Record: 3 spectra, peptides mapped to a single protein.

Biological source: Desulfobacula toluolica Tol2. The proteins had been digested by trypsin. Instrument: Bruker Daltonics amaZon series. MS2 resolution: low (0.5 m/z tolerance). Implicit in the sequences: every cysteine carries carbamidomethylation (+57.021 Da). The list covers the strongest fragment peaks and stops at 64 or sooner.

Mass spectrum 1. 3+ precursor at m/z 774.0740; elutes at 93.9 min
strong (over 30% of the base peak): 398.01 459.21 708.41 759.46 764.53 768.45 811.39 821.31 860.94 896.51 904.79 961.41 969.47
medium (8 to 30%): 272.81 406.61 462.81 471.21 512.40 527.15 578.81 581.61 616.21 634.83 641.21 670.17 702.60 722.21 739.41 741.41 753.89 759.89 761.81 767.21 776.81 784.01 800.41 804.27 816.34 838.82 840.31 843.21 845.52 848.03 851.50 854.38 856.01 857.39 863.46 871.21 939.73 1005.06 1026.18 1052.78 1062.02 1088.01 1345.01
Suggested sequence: TPALEMKPLASQIEGQVENHK
Conf.: 99%
Fragment assignments: [(768.45, "prec-H2O^3"), (904.79, "y16^2"), (811.39, "y7"), (969.47, "y17^2"), (398.01, "y3"), (708.41, "y19^3"), (1062.02, "y19^2"), (527.15, "y4"), (512.40, "b5"), (670.17, "y12^2"), (1088.01, "b20^2"), (634.83, "y11^2 or b12^2"), (1026.18, "y18^2"), (784.01, "b15^2"), (848.03, "b16^2")]

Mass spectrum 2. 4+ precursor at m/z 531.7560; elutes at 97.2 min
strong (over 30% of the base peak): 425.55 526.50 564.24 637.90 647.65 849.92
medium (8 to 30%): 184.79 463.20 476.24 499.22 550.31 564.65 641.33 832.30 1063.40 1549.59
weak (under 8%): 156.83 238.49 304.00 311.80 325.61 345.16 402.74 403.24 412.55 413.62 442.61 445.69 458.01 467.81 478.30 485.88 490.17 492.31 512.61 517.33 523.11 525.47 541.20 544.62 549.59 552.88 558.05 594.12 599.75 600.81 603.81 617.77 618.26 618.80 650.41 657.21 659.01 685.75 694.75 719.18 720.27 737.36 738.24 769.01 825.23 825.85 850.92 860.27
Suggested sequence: AISGHALSIFGDHQDVMAVR
Conf.: 99%
Fragment assignments: [(647.65, "y18^3"), (637.90, "y11^2"), (425.55, "y11^3 or b9^2"), (564.24, "y10^2"), (476.24, "y4"), (641.33, "y18-H2O^3"), (1549.59, "b15"), (550.31, "b16^3"), (499.22, "b10^2"), (832.30, "b9-H2O"), (463.20, "y12^3"), (184.79, "b2"), (345.16, "y3"), (325.61, "b7^2"), (737.36, "b8"), (478.30, "y8^2"), (650.41, "b7")]

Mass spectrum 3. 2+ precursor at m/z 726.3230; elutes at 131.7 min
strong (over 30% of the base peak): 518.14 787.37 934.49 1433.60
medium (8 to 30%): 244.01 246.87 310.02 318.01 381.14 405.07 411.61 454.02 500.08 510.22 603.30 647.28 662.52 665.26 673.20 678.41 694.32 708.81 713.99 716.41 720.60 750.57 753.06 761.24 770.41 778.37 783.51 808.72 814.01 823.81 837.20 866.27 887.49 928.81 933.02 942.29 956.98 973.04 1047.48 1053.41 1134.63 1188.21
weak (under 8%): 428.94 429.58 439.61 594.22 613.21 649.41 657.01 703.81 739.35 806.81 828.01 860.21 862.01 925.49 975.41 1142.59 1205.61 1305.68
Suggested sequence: DMASLFNYEAYK
Conf.: 99%
Fragment assignments: [(934.49, "y7"), (787.37, "y6"), (518.14, "b5"), (500.08, "b5-H2O"), (510.22, "y4"), (761.24, "b7-H2O"), (665.26, "b6"), (673.20, "y5"), (1134.63, "y9"), (381.14, "y3"), (942.29, "b8"), (318.01, "b3"), (1047.48, "y8"), (405.07, "b4"), (603.30, "y10^2"), (647.28, "b6-H2O"), (310.02, "y2"), (1053.41, "b9-H2O"), (1305.68, "b11"), (594.22, "y10-H2O^2"), (1205.61, "y10"), (1142.59, "b10")]

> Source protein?
Pyruvate:ferredoxin oxidoreductase (nifJ, K0NT64).

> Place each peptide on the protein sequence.
AISGHALSIFGDHQDVMAVR (115-134), DMASLFNYEAYK (190-201), TPALEMKPLASQIEGQVENHK (757-777).

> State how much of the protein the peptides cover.
They account for 53 of the protein's 1172 residues (5%).